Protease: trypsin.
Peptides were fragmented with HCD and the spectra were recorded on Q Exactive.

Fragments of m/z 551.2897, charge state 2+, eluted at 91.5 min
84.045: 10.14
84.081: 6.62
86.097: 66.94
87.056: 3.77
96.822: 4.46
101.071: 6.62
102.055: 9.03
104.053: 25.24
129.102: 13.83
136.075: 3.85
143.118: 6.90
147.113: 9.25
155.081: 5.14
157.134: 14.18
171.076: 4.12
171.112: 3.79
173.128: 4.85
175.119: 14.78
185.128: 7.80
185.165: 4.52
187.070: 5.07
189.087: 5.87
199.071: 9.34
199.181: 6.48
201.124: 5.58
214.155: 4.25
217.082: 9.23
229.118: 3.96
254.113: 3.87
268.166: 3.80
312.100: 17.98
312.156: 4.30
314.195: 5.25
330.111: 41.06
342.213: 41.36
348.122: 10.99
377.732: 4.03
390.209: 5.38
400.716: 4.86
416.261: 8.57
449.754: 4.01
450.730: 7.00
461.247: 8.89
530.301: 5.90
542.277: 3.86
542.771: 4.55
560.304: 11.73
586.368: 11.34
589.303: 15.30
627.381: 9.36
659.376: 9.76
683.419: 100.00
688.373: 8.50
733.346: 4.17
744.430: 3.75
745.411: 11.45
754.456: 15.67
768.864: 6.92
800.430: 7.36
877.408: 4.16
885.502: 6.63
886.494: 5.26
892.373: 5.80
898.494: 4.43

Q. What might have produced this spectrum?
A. ESMAPGIIQR
Est. probability: 99%

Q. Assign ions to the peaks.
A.
- Imm-E-H2O, 84.045
- Imm-L/I, 86.097
- Imm-Q, 101.071
- a1+, 102.055
- Imm-M, 104.053
- int. GI-CO, 143.118
- int. PG, 155.081
- int. GI, 171.112
- y1+, 175.119
- a2+, 189.087
- b2-H2O+, 199.071
- b2+, 217.082
- int. PGI, 268.166
- b3-H2O+, 330.111
- y6++, 342.213
- b3+, 348.122
- y7++, 377.732
- y3+, 416.261
- p-NH3++, 542.771
- y5+, 586.368
- y6+, 683.419
- y7+, 754.456
- y8+, 885.502

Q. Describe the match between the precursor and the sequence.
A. Calc. m/z 551.2897, error 0.0 ppm.

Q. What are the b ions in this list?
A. b2 and b3.

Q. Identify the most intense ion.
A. At m/z 683.419 the ion is y6+, which denotes the last 6 residues (PGIIQR), charge 1+.